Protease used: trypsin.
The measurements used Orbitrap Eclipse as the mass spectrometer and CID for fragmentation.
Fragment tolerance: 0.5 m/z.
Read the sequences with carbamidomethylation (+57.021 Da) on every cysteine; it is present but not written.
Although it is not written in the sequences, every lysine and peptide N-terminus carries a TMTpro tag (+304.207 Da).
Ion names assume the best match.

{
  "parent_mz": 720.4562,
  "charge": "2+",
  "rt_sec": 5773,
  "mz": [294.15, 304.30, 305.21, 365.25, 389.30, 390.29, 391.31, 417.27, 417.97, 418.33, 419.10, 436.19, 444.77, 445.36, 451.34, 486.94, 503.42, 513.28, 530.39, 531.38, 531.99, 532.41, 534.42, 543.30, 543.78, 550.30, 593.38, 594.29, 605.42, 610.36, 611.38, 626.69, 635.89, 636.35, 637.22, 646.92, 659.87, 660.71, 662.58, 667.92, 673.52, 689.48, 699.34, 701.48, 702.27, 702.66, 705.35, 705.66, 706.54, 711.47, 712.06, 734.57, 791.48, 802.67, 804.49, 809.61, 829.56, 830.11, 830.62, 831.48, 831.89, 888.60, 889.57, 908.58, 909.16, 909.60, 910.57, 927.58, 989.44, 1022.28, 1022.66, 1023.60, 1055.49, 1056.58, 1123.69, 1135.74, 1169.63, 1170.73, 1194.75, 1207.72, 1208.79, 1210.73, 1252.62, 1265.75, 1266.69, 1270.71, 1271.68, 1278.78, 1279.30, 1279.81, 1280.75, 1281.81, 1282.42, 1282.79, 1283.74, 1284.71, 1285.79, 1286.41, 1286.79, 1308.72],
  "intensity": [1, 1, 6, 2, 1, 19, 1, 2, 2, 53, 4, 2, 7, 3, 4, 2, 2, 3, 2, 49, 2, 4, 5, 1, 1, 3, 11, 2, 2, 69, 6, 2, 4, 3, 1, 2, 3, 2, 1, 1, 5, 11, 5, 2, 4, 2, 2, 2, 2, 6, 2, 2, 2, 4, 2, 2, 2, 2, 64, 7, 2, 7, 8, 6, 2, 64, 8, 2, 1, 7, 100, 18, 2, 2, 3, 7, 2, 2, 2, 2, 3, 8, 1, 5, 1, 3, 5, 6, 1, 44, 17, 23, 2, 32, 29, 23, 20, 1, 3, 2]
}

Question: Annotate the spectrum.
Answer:
610.36  y6
909.60  y8
1022.66  y9
418.33  b1
531.38  b2
830.62  b4
1123.69  b7
1265.75  b9
593.38  y6-NH3
390.29  a1
689.48  a3
802.67  a4
711.47  precursor-H2O++
594.29  y6-NH3 iso1
611.38  y6 iso1
831.48  b4 iso1
910.57  y8 iso1
1023.60  y9 iso1
1266.69  b9 iso1

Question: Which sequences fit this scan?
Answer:
* IIWLPPVAAR [0.99]

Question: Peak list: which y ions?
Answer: y6, y8 and y9.

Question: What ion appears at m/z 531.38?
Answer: Peak m/z 531.38 -> b2: the first 2 residues (II), charge 1+.

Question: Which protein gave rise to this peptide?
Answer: MutT1 (KY5_3808, A0A291QBE3), residues 108 to 117.